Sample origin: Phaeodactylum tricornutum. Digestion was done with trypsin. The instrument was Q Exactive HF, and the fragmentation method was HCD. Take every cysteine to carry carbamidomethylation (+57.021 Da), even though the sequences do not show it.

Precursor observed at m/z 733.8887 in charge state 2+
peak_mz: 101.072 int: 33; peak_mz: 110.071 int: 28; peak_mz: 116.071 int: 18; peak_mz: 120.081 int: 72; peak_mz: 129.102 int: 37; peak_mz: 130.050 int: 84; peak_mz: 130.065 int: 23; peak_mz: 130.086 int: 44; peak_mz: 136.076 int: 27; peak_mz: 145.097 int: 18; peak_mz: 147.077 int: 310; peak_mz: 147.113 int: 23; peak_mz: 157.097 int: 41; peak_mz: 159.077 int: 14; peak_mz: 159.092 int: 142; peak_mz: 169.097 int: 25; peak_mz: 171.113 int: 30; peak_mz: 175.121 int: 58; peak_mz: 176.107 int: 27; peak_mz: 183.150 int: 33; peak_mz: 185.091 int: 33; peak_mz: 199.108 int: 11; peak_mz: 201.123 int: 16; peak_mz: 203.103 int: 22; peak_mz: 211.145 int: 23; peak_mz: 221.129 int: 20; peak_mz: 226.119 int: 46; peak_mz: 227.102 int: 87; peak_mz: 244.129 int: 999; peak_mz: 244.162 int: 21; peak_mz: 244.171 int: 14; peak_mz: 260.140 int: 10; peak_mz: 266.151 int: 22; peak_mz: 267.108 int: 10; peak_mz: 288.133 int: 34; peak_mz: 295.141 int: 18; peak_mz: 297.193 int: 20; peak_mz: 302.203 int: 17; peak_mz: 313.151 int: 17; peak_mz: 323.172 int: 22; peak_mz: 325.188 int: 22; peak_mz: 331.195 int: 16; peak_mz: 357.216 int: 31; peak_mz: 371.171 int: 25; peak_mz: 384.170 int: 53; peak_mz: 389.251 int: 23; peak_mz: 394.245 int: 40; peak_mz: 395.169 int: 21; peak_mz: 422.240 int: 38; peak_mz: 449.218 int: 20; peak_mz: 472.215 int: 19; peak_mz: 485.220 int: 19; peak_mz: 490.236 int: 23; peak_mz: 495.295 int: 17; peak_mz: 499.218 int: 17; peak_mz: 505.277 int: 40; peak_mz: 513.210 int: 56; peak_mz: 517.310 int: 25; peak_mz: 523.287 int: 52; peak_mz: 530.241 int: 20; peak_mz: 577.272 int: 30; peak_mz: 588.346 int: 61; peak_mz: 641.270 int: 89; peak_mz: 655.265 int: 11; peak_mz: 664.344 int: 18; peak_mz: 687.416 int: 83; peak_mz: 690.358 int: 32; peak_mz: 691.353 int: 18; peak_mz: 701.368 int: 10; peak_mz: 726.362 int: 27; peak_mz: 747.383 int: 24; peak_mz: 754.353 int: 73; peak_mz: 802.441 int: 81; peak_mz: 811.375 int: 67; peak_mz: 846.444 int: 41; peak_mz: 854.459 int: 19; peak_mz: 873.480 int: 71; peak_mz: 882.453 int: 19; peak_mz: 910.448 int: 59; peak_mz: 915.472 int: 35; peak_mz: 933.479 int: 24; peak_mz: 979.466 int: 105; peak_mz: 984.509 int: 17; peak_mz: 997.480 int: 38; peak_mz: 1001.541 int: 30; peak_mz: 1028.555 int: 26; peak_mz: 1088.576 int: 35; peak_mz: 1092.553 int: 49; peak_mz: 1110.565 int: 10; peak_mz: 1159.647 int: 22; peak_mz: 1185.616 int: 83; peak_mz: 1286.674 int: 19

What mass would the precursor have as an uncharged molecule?
1465.763 Da, where the mass equals 2 times (m/z − 1.00728).

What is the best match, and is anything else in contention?
M[Oxidation]VHEQLGVSLLPQ (0.99)

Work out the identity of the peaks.
immonium Q 101.07
immonium H 110.07
internal-GV-CO 129.10
y_1-NH3 130.05
y_1 147.08
internal-GV 157.10
internal-LG 171.11
internal-LP-CO 183.15
internal-SL 201.12
internal-LP 211.15
y_2-H2O 226.12
y_2-NH3 227.10
y_2 244.13
internal-HE 267.11
y_3 357.22
b_3 384.17
internal-HEQ 395.17
b_4-CH4SO 449.22
a_4 485.22
b_9-H2O++ 490.24
b_4 513.21
b_5-CH4SO 577.27
b_5 641.27
b_6-CH4SO 690.36
a_6 726.36
b_7-CH4SO 747.38
b_6 754.35
b_7 811.38
b_8-CH4SO 846.44
a_8 882.45
b_8 910.45
b_9-CH4SO 933.48
b_9-H2O 979.47
b_9 997.48
b_10-H2O 1092.55
b_10 1110.57
b_11-CH4SO 1159.65

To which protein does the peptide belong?
Fucoxanthin-chlorophyll a-c binding protein C, chloroplastic (FCPC, Q08586), residues 185 to 197; it is shared, with other genes numbering 3.

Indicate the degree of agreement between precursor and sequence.
The expected m/z is 733.8872, making the error +2.0 ppm.

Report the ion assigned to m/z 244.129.
Assignment for m/z 244.129: y_2, i.e. the last 2 residues (PQ), charge 1+.